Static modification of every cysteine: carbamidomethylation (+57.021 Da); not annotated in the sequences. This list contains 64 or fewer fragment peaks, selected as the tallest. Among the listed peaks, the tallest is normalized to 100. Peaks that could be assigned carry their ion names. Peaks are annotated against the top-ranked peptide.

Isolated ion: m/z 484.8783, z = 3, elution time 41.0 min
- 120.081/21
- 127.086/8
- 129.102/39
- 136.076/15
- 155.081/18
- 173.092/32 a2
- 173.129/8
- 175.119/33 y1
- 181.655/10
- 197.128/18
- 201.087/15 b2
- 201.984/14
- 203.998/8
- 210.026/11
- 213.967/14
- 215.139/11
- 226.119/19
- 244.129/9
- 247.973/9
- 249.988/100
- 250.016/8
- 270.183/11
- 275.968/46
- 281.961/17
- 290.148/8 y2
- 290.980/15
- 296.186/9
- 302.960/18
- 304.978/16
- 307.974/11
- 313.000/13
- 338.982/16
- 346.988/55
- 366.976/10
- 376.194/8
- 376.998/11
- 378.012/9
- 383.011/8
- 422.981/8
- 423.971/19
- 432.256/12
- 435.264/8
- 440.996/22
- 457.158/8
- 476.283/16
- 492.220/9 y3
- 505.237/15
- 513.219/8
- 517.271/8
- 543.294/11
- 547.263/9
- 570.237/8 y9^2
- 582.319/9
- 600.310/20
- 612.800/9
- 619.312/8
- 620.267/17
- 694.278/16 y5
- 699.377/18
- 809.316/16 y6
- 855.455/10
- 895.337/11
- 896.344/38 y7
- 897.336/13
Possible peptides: {"AEIDKSDSDW[+15.9949]DR": "strong, 90%"}
Modifications: oxidation on W10; Molecular formula: C59H89N17O26; Mass error: -2.3 ppm; Backbone bonds with an ion: 8 of 11; Protein match: Chaperonin GroEL 1 (groEL1, P9WPE9); Position in protein: 349-360; Protein's organism: Mycobacterium tuberculosis; Order not fixed by the main ion series: A1-E2, D4-K5, S8-D9

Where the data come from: The sample was prepared from Mycobacterium tuberculosis H37Rv. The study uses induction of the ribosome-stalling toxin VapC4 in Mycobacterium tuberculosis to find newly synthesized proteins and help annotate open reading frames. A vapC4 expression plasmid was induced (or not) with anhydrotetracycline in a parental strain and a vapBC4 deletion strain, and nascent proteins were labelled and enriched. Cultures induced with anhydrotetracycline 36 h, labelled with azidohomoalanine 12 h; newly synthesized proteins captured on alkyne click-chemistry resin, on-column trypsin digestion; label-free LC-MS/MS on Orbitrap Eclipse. The proteins underwent trypsin digestion. Spectrometer: Orbitrap Eclipse.